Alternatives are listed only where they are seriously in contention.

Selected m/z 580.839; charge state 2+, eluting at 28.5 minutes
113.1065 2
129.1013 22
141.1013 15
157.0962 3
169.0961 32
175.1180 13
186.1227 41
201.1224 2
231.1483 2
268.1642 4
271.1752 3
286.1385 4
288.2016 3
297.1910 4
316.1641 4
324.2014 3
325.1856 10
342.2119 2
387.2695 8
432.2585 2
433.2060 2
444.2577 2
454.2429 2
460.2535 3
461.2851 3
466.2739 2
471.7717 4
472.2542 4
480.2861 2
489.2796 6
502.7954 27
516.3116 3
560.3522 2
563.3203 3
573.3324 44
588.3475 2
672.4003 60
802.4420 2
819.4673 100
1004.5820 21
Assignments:
a2 129.1013
b2 157.0962
y1 175.1180
y2-17 271.1752
internal-VGE 286.1385
y2 288.2016
b3-18 324.2014
b3-17 325.1856
b3 342.2119
y3 387.2695
internal-VK(+57.02)F 432.2585
internal-FVGE 433.2060
a4 461.2851
b4-17 472.2542
b4 489.2796
y8^2 502.7954
y4 516.3116
a5 560.3522
y5 573.3324
b5 588.3475
y6 672.4003
y7-17 802.4420
y7 819.4673
y8 1004.5820
Best match: GVK(+57.02)FVGEVLR [very likely]
Monoisotopic mass: 1159.6713 Da
Intensity explained: 74%
Bonds covered: 8 of 9
Neutral mass: 1159.663 Da
Order not fixed by the main ion series: G1-V2

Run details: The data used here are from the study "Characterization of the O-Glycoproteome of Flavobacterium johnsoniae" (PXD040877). Organism of origin: Flavobacterium johnsoniae UW101. Experimental condition: strain: UW101; material: soluble fraction; extract: SDS-PAGE gel bands, trypsin digest. The protease used was trypsin. The instrument was Orbitrap Fusion Lumos.